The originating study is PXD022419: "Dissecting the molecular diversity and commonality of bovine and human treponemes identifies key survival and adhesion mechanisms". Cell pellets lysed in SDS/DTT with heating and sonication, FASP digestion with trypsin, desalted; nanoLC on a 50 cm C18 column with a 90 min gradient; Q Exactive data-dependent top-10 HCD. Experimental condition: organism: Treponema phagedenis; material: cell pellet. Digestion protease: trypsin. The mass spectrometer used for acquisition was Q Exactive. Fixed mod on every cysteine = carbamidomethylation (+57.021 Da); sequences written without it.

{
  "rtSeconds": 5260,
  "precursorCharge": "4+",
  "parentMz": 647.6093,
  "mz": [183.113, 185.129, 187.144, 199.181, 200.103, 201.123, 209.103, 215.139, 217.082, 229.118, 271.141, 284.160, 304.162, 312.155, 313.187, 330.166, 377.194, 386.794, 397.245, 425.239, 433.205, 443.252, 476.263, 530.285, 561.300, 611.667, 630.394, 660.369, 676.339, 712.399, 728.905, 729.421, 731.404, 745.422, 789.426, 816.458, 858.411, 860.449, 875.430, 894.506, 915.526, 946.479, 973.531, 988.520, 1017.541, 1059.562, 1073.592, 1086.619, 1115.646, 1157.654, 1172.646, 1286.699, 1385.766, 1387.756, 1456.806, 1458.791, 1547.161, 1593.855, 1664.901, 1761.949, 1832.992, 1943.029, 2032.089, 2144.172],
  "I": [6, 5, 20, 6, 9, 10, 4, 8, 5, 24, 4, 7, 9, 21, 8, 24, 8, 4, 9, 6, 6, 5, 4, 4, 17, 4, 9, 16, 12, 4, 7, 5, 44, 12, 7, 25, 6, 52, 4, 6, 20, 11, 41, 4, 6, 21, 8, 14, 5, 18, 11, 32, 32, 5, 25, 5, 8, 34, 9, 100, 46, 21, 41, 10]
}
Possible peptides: {"LDTIIAQAPAHAVEALLEAVKEER": 0.99}
PTMs: none | Calculated monoisotopic mass: 2586.4017 Da | Mass error: +2.5 ppm | Bonds covered: 20 of 23 | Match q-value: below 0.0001 | Protein match: Uncharacterized protein (TPHV1_360002, A0A0B7GUX9) | Precursor neutral mass: 2586.408 Da | Residues whose order the peaks leave open: L1-D2, A6-Q7, E23-R24
Peak labels: 1761.949 -> y16, 860.449 -> y7, 1832.992 -> y17, 731.404 -> y6, 2032.089 -> y19, 973.531 -> y8, 1593.855 -> y14, 1286.699 -> y11, 1385.766 -> y12, 1456.806 -> y13, 229.118 -> b2, 330.166 -> b3, 1943.029 -> y18-H2O, 312.155 -> b3-H2O, 187.144 -> internal TI-CO, 1157.654 -> y10, 561.300 -> y4, 660.369 -> y5, 1086.619 -> y9, 201.123 -> a2, 304.162 -> y2, 1664.901 -> y15, 200.103 -> internal AQ, 377.194 -> internal APAH, 313.187 -> internal IAQ, 215.139 -> internal TI, 728.905 -> y13^2+, 433.205 -> y3, 425.239 -> b4-H2O, 185.129 -> internal IA, 217.082 -> internal DT, 443.252 -> b4, 209.103 -> internal AH, 271.141 -> internal AQA, 476.263 -> internal PAHAV, 611.667 -> y17^3+